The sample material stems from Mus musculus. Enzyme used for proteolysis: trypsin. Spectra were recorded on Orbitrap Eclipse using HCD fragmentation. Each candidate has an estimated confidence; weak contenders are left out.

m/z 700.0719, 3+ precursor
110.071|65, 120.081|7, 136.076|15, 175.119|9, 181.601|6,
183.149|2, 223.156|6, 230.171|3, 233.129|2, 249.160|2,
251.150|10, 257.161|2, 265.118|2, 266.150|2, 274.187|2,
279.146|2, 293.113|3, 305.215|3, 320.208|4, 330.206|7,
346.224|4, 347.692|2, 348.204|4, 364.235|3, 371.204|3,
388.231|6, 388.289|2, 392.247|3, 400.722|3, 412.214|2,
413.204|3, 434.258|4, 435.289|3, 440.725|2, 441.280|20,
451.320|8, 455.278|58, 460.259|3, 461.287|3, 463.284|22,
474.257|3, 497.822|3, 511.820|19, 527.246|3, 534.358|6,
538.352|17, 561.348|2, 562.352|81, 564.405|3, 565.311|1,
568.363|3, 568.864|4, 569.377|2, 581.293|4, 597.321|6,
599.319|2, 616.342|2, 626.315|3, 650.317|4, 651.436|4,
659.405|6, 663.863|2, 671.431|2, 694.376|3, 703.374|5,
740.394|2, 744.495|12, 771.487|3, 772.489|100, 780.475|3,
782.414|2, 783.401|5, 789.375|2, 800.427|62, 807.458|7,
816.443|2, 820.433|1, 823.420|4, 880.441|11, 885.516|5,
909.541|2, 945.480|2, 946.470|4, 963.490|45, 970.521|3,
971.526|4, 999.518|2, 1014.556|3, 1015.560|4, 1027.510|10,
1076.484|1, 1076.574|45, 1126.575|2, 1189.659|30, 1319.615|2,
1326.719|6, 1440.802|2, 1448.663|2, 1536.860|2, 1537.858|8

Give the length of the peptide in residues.
16 residues.

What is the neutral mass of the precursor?
Neutral mass: 2097.194 Da; formula: (m/z − 1.00728) × 3.

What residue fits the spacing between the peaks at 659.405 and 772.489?
With a residue mass of 113.084, leucine or isoleucine (L/I) matches the gap of 113.084.

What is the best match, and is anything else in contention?
- [TMTpro]-SAVPLHLIYPSVENVR: 99%

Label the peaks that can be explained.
{"H immonium": 110.071, "Y immonium": 136.076, "y1+": 175.119, "internal LH-CO": 223.156, "internal LH": 251.150, "y2-NH3+": 257.161, "y2+": 274.187, "whole tag": 305.215, "internal PLH": 348.204, "internal LHL": 364.235, "y3-NH3+": 371.204, "y3+": 388.231, "b1+": 392.247, "internal PSVE": 413.204, "a2+": 435.289, "b6++": 455.278, "internal PLHL": 461.287, "b2+": 463.284, "b7++": 511.820, "internal PSVEN": 527.246, "a3+": 534.358, "b3+": 562.352, "b8++": 568.363, "b8++ isotope": 568.864, "y5-NH3+": 599.319, "y5+": 616.342, "internal PSVENV": 626.315, "b4+": 659.405, "y11++": 663.863, "y6+": 703.374, "a5+": 744.495, "b5+": 772.489, "y7-H2O+": 782.414, "y7-NH3+": 783.401, "y7+": 800.427, "b6+": 909.541, "y8-H2O+": 945.480, "y8-NH3+": 946.470, "y8+": 963.490, "y9+": 1076.574, "y10+": 1189.659, "y11+": 1326.719, "y13+": 1536.860}

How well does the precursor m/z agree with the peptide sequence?
The calculated m/z is 700.0708, so the error is +1.5 ppm.

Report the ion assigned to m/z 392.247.
m/z 392.247 corresponds to b1+, i.e. the first residue (S), charge 1+.

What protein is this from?
Tyrosyl-DNA phosphodiesterase 1 (Tdp1, Q8BJ37), residues 434 to 449.

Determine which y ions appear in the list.
y1, y2, y3, y5, y6, y7, y8, y9, y10, y11 and y13.